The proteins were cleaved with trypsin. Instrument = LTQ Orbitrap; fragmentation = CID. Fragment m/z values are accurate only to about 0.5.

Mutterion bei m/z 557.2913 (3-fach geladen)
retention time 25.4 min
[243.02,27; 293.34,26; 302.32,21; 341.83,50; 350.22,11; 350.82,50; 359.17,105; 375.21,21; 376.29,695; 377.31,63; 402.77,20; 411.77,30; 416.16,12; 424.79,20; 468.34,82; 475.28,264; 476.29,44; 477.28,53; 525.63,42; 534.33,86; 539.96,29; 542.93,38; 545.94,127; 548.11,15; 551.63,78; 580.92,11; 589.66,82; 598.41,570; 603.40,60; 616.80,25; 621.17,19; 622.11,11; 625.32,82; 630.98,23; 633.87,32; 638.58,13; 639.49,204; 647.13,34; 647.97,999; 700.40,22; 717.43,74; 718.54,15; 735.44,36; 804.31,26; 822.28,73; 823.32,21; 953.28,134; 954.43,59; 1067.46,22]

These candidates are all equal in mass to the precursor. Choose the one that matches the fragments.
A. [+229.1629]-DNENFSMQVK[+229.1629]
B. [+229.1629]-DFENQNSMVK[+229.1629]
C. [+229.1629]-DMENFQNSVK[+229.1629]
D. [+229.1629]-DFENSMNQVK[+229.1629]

Choice D ([+229.1629]-DFENSMNQVK[+229.1629]).

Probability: 99%
Peak identities:
359.17 y4++ or y1-NH3+
376.29 y1+
377.31 y1+ iso1
402.77 b5-H2O++
411.77 b5++
424.79 y5++
468.34 y6++ or b6-H2O++
475.28 y2+
476.29 y2+ iso1
477.28 b6++
534.33 b7++
589.66 y8++ or b8-H2O++
598.41 b8++
603.40 y3+
647.97 b9++
700.40 y4-NH3+
717.43 y4+
718.54 y4+ iso1
735.44 b4+
804.31 b5-H2O+
822.28 b5+
823.32 b5+ iso1
953.28 b6+
954.43 b6+ iso1
1067.46 b7+